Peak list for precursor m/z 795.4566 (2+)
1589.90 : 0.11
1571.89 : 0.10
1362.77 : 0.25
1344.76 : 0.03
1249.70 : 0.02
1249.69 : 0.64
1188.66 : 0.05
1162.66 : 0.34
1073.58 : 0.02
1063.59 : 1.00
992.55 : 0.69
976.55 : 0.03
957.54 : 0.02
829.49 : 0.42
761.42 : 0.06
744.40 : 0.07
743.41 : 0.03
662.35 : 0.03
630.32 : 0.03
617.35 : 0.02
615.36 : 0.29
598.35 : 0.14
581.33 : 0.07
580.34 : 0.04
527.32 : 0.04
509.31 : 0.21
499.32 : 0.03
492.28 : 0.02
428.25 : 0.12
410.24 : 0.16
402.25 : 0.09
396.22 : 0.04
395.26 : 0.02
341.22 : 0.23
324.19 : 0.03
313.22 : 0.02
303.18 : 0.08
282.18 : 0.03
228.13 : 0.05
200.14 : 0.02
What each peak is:
1063.59: y9
992.55: y8
1249.69: y11
829.49: y7
1162.66: y10
615.36: y6
1362.77: y12
341.22: b3
509.31: b5-H2O
410.24: b4-H2O
598.35: b6
428.25: b4
1589.90: precursor
402.25: y4
303.18: y3
581.33: b6-NH3
761.42: b7
228.13: b2
1188.66: b10
580.34: b6-H2O
527.32: b5
499.32: a5
1344.76: b12
743.41: b7-H2O
324.19: b3-NH3
313.22: a3
200.14: a2
957.54: b8-H2O
Candidates:
#1 NLLSVAYK[hydroxyisobutyryl]NVVGAR (fairly confident, 90%)
Mods: hydroxyisobutyrylation on K8; Chemical formula: C71H120N20O21; Share of listed intensity explained: 93%; Bonds covered: 10 of 13; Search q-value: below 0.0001; Measured neutral mass: 1588.899 Da; Residues whose order the peaks leave open: N1-L2, N9-V10, A13-R14

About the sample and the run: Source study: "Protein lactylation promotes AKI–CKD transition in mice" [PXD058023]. The sample originates from Mus musculus. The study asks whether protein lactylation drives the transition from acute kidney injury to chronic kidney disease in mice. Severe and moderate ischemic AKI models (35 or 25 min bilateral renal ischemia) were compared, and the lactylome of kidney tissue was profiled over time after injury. Conditions of this sample: material: kidney. The digestion used trypsin. For these measurements the instrument was timsTOF Pro. Note that fragments of known charge are reported as if singly charged.